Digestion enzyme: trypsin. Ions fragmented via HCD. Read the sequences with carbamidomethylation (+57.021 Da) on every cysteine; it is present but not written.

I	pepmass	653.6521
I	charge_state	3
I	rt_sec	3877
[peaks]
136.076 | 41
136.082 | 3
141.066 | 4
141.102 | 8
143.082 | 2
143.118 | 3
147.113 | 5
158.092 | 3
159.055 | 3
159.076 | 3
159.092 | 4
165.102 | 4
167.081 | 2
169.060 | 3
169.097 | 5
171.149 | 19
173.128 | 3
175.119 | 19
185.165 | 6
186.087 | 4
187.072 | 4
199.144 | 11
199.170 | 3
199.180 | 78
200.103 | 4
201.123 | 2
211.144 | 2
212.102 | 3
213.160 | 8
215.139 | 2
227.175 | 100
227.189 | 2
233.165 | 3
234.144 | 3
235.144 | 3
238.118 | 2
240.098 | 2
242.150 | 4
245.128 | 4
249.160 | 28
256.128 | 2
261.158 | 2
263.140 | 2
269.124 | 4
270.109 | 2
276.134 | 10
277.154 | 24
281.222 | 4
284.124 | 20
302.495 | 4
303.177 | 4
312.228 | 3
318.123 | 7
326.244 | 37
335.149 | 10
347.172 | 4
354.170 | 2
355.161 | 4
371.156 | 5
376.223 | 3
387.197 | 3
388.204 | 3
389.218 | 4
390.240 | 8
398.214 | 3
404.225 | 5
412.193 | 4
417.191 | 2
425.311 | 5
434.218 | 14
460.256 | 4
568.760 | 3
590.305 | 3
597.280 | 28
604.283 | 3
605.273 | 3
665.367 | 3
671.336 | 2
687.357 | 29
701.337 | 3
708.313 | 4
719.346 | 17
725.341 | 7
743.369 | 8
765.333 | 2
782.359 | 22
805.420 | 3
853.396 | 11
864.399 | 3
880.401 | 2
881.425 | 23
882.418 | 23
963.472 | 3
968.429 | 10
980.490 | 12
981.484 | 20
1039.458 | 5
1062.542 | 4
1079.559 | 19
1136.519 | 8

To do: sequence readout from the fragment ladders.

With m/z 653.6521 and charge 3+, the precursor has a neutral mass of 1957.934 Da.

Start at 19.018 (water plus a proton) and follow the y series from the C-terminus:
y1 175.119: +156.101 = R
y2 335.149: +160.030 = C(+57.02)
y3 434.218: +99.069 = V
y4 597.280: +163.062 = Y
y5 725.341: +128.061 = Q
y6 782.359: +57.018 = G
y7 853.396: +71.037 = A
y8 968.429: +115.033 = D
y9 1039.458: +71.029 = A
y10 1136.519: +97.061 = P
Last y ion to MH+: 822.42 = a gap (residues unknown)

b series read N-terminus first; origin at a proton (1.007):
b2 277.154: +276.147 = a gap that may be L/I + Y (this step gives no order)
b3 390.240: +113.086 = L/I
b5 665.367: +275.127 = a gap that may be F + Q, or K + M(+15.99) (this step gives no order)

b 665.367 plus y 1136.519 differs from the neutral mass plus two protons by 158.06 = a gap that may be A + S, or G + T (this step gives no order)

Putting the steps together: (276.147 Da)L(275.127 Da)(158.06 Da)PADAGQYVCR. This is not a full sequence. Each L may be isoleucine.

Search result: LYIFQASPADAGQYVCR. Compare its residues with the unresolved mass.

276.147: LY, 276.147 by calculation
275.127: FQ, 275.127 by calculation
158.06: AS, 158.069 by calculation
The peptide's calculated mass is 1957.936 Da.

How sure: 0.99
Peaks accounted for:
- y1, 175.12
- y2, 335.15
- y3, 434.22
- y4, 597.28
- y5, 725.34
- y6, 782.36
- y7, 853.40
- y8, 968.43
- y9, 1039.46
- y10, 1136.52
- y10 2+, 568.76
- b2, 277.15
- b3, 390.24
- b5, 665.37
- y1-NH3, 158.09
- y2-NH3, 318.12
- y3-NH3, 417.19
- y5-NH3, 708.31
- y6-NH3, 765.33
- b7-H2O, 805.42
- a2, 249.16
- int(ASP-H2O), 238.12
- int(ASP), 256.13
- int(PAD), 284.12
- int(FQA), 347.17
- int(PADA), 355.16
- int(SPAD), 371.16
- int(IFQ), 389.22
- int(IFQA), 460.26
- Imm-Y, 136.08